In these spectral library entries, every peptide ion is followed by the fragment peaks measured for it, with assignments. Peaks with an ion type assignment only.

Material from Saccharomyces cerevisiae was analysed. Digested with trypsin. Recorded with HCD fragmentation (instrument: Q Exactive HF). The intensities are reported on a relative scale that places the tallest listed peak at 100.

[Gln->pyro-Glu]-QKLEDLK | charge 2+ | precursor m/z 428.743
129.10 [100.00] "y1-H2O"; 130.09 [30.84] "y1-NH3"; 147.11 [50.19] "y1"; 240.13 [28.07] "b2"; 260.20 [47.70] "y2";
335.21 [15.37] "b3-H2O"; 353.22 [16.59] "b3"; 617.35 [16.65] "y5"
How sure: 0.85
Alternatives: [Gln->pyro-Glu]-QKIEDLK (0.15)

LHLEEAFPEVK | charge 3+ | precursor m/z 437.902
102.06 [4.84] "E immonium"; 110.07 [14.90] "H immonium"; 120.08 [100.00] "F immonium"; 129.10 [13.46] "y1-H2O"; 130.09 [5.63] "y1-NH3";
147.11 [11.66] "y1"; 199.11 [5.11] "internal PE-CO"; 215.14 [8.54] "internal LE-CO"; 223.16 [3.68] "a2"; 227.10 [21.57] "internal PE";
236.64 [11.29] "y4 2+"; 243.13 [3.27] "internal LE"; 246.18 [19.93] "y2"; 251.15 [19.29] "b2"; 326.17 [8.53] "internal PEV";
357.21 [4.98] "y3-H2O"; 364.23 [9.57] "b3"; 472.28 [34.23] "y4"; 493.28 [5.49] "b4"; 619.35 [3.42] "y5";
622.32 [9.01] "b5"; 665.36 [4.32] "a6"; 693.36 [14.20] "b6"
How sure: 0.99

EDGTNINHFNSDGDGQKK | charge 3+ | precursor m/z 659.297
101.07 [18.35] "Q immonium"; 102.06 [36.06] "a1"; 110.07 [72.66] "H immonium"; 120.08 [21.92] "F immonium"; 129.10 [100.00] "y1-H2O";
130.09 [25.39] "y1-NH3"; 131.08 [21.09] "internal GT-CO"; 147.11 [47.41] "y1"; 159.08 [13.01] "internal GT"; 217.08 [18.27] "a2";
227.07 [46.88] "b2-H2O"; 228.13 [16.42] "internal NI"; 245.08 [17.96] "b2"; 252.11 [25.37] "internal NH"; 275.21 [27.39] "y2";
385.13 [23.75] "b4-H2O"; 460.29 [33.45] "y4"; 616.79 [22.00] "y11 2+"; 632.34 [36.35] "y6"; 665.30 [21.45] "y12-NH3 2+";
673.81 [34.25] "y12 2+"; 730.35 [19.65] "y13 2+"; 747.36 [16.93] "y7"; 778.86 [16.65] "y14-NH3 2+"; 787.37 [25.59] "y14 2+";
834.40 [20.83] "y8"; 866.41 [18.09] "y16 2+"; 948.44 [21.09] "y9"; 1095.51 [19.43] "y10"
How sure: 0.99

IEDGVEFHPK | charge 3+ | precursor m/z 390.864
102.06 [17.80] "E immonium"; 110.07 [37.98] "H immonium"; 120.08 [100.00] "F immonium"; 129.10 [66.86] "y1-H2O"; 130.09 [14.38] "y1-NH3";
147.11 [30.84] "y1"; 215.14 [26.73] "a2"; 243.13 [7.85] "b2"; 244.17 [32.52] "y2"; 414.18 [15.44] "internal EFH";
528.29 [8.28] "y4"; 657.34 [17.96] "y5"
How sure: 0.99